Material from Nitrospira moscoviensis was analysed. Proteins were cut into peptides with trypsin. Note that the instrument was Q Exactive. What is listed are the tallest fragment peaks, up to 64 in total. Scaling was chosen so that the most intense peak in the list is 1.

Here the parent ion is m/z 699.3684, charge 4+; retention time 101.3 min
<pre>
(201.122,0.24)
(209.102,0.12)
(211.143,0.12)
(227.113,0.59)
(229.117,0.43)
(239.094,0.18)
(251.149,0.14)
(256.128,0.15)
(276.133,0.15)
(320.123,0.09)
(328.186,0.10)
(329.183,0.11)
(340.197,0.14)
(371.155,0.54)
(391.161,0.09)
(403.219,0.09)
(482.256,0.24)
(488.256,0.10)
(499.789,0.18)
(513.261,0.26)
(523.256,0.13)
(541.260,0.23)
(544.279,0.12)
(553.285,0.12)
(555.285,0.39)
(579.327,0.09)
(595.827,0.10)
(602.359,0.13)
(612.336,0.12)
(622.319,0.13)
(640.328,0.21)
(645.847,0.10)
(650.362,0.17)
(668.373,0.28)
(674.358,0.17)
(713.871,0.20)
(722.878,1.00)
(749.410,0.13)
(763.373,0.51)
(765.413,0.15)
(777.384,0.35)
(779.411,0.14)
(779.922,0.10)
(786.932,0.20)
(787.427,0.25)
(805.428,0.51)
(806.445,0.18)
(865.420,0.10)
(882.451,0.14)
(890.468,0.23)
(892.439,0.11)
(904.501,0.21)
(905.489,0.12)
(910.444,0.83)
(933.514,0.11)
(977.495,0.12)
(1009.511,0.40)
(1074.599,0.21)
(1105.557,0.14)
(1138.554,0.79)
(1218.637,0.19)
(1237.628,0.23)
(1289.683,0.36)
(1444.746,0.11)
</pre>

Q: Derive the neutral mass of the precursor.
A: It comes to 2793.444 Da, via (m/z − 1.00728) × 4.

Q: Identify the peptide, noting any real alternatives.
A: KIMDFGAFVEVLPGTDGLVHISQLAH, probability 0.99

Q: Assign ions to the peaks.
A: 201.122 is int IS | 209.102 is y2-H2O | 211.143 is int LP | 227.113 is y2 | 229.117 is int VE | 251.149 is int HI | 256.128 is int PGT | 276.133 is int FGA | 320.123 is int DFG | 328.186 is int VEV | 329.183 is int ISQ | 340.197 is y3 | 371.155 is int PGTD | 391.161 is int DFGA | 403.219 is y7++ | 482.256 is y14+++ | 488.256 is b4 | 541.260 is int PGTDGL | 555.285 is y5 | 645.847 is y12++ | 650.362 is y6-H2O | 668.373 is y6 | 674.358 is y13++ | 713.871 is y14-H2O++ | 722.878 is y14++ | 763.373 is b7 | 779.411 is y15++ | 787.427 is y7-H2O | 805.428 is y7 | 882.451 is a8 | 892.439 is b8-H2O | 904.501 is y8 | 910.444 is b8 | 1009.511 is b9 | 1074.599 is y10 | 1138.554 is b10 | 1237.628 is b11 | 1444.746 is y14

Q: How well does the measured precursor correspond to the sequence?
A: Calc. m/z 699.3704, error -2.8 ppm.

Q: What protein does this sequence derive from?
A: Polyribonucleotide nucleotidyltransferase (pnp, A0A0K2GJQ2), residues 629 to 654.